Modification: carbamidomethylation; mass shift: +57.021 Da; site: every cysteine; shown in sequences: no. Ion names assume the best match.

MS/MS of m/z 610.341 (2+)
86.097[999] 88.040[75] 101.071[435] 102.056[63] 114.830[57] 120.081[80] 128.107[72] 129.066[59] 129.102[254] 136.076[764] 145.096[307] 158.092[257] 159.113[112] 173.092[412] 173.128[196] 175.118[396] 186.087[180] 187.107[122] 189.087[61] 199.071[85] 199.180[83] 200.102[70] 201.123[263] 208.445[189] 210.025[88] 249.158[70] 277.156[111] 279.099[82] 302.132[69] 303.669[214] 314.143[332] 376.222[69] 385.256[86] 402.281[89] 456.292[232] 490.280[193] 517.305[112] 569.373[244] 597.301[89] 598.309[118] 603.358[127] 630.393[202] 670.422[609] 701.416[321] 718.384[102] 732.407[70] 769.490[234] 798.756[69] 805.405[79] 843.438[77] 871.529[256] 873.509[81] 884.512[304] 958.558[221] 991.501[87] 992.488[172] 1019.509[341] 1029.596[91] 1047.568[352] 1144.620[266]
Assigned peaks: 175.118 = y(1), 385.256 = y(3), 456.292 = y(4), 569.373 = y(5), 670.422 = y(6), 769.490 = y(7), 884.512 = y(8), 1047.568 = y(9), 173.092 = b(2), 158.092 = y(1)-NH3, 145.096 = a(2), 173.128 = int. VT-CO, 201.123 = int. VT, 279.099 = int. YD, 86.097 = imm. L/I, 88.040 = imm. D, 136.076 = imm. Y
Putative peptide: TAYDVTLAPIR
Match probability: 99%
Competing matches: none close
Mods: none
Molecular formula: C55H90N14O17
Calculated mass: 1218.6608 Da
Matched intensity: 49%
Backbone bonds with an ion: 8 of 10
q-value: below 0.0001

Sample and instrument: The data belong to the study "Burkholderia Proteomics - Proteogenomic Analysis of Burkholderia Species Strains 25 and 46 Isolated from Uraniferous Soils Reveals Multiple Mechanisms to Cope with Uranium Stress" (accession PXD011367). The analysed material came from Burkholderia sp. H5.7(2011). Conditions of this sample: strain: SRS-46; genome: SAMN08567954; material: cells; treatment: untreated (no uranium); dose: 0 µM uranium; time: 1 day; medium: 4 M medium with 0.04% yeast extract. The proteins underwent trypsin digestion. Instrument | Q Exactive.